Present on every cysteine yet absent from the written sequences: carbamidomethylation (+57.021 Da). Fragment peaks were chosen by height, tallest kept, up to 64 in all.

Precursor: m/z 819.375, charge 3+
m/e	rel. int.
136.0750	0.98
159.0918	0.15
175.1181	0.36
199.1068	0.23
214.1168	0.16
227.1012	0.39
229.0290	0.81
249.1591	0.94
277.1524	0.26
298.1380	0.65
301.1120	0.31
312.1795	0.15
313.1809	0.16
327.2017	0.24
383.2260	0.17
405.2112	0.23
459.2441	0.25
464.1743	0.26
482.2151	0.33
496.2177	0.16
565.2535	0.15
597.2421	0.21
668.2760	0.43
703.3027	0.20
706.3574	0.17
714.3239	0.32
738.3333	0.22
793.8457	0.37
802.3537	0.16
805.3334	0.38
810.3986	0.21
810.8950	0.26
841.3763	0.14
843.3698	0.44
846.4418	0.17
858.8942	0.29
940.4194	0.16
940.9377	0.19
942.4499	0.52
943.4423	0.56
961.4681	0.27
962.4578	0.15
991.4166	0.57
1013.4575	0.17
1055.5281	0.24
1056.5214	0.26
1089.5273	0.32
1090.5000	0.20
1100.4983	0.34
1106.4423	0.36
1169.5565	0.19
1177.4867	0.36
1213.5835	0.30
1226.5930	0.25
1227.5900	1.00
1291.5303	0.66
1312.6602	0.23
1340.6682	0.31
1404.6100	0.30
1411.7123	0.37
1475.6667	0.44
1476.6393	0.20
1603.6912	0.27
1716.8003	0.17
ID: IYDGQYLQALNADWHADCFR (very high)
Elemental formula: C110H154N30O33S
Monoisotopic mass: 2455.1015 Da
Intensity explained: 46%
Protein: LIM domain kinase 1 (LIMK1, P53667)
Protein positions: 32-51
Organism: Homo sapiens
Observed mass: 2455.103 Da
Identified fragments:
immonium Y	136.0750
immonium W	159.0918
y1	175.1181
a2	249.1591
b2	277.1524
DGQ internal	301.1120
QYL internal	405.2112
YDGQ internal	464.1743
y3	482.2151
y7²⁺	496.2177
y4	597.2421
y5	668.2760
y12²⁺	738.3333
y13-NH3²⁺	793.8457
y13²⁺	802.3537
y6	805.3334
y14²⁺	858.8942
y15²⁺	940.4194
y7	991.4166
y18²⁺	1090.5000
y8	1106.4423
y9	1177.4867
y10	1291.5303
y11	1404.6100
y12	1475.6667
y13	1603.6912
y14	1716.8003

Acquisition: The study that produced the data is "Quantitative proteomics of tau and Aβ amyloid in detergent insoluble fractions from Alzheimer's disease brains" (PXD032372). The material is from Homo sapiens. Sample details: material: frontal cortex; clinical group: Alzheimer's disease. The peptides come from proteins digested with trypsin. Acquired on Orbitrap Eclipse with HCD.